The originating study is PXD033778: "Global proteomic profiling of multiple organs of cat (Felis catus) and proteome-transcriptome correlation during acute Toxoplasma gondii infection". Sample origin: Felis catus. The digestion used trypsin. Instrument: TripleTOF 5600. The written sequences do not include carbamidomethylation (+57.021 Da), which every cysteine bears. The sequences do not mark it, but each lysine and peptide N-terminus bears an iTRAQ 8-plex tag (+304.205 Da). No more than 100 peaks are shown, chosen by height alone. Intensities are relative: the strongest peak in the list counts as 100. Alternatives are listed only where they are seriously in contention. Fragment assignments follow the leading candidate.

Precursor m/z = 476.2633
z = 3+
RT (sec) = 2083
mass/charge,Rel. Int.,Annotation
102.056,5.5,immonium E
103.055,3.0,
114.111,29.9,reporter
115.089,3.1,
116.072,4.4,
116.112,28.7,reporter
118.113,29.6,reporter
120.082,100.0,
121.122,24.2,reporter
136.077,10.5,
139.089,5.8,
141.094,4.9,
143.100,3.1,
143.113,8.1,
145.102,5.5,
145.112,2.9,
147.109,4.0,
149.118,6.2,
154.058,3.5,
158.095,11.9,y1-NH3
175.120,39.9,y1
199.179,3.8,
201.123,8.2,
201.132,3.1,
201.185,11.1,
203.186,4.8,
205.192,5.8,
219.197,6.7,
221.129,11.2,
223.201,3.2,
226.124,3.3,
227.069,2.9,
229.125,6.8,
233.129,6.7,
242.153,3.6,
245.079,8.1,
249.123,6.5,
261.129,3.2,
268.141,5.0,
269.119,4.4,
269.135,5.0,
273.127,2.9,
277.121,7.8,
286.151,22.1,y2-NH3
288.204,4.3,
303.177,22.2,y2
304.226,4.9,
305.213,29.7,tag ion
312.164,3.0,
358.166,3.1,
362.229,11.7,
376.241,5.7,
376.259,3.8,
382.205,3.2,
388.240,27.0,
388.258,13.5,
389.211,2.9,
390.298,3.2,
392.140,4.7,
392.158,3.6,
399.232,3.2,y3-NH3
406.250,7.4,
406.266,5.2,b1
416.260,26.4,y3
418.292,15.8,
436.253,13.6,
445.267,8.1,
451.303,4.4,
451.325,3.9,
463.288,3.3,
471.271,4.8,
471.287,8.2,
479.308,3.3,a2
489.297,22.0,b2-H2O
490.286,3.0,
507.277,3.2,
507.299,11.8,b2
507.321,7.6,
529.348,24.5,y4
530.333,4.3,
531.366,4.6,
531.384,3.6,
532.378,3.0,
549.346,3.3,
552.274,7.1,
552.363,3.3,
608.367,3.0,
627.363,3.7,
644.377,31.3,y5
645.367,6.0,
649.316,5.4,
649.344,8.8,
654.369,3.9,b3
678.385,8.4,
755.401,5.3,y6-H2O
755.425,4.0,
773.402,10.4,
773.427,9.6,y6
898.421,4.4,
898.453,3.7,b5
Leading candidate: TTFEDLIQR
Match probability: 0.99
PTMs: only the fixed ones
Calculated mass: 1425.7770 Da
Mass error: -6.3 ppm
Share of listed intensity explained: 42%
Cleavages seen: 8 of 8
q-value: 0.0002
Organism: Felis catus
Observed mass: 1425.768 Da
Order taken from the database: none